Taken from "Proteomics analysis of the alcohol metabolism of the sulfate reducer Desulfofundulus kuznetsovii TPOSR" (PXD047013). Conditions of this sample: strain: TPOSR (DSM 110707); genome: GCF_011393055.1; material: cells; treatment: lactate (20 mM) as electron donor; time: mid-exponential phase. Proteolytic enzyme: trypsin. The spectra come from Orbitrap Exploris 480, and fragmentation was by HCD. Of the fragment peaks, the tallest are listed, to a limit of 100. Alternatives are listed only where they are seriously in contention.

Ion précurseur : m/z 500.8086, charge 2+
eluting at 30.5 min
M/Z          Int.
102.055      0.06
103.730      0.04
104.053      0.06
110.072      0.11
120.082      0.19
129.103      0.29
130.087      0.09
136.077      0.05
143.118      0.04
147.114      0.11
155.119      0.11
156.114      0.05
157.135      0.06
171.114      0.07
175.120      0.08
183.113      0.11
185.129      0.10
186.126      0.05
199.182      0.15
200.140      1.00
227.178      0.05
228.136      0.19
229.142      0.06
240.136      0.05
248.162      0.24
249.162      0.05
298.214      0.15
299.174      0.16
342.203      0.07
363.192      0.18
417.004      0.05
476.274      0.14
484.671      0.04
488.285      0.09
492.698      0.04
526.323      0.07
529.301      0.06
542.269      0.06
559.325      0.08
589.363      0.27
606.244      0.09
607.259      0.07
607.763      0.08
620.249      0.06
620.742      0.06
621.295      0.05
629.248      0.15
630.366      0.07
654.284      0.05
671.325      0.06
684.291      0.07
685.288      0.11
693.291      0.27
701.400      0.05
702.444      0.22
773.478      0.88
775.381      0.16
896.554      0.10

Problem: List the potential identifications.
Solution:
  NIAILLDTK | very strong

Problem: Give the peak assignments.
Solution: 129.10 = y1-18; 130.09 = y1-17; 147.11 = y1; 157.14 = IA-28 internal; 185.13 = IA internal; 199.18 = IL-28 internal; 200.14 = a2; 227.18 = IL internal; 228.14 = b2; 248.16 = y2; 298.21 = IAI internal; 299.17 = b3; 342.20 = LLD internal; 363.19 = y3; 476.27 = y4; 589.36 = y5; 702.44 = y6; 773.48 = y7

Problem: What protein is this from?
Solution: Pyruvate kinase (SAMN02745219_02798, A0A1M6K6L6, Desulfofundulus thermosubterraneus), residues 60 to 68.

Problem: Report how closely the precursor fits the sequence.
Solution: The theoretical value, m/z 500.8055, yields a relative error of +6.2 ppm.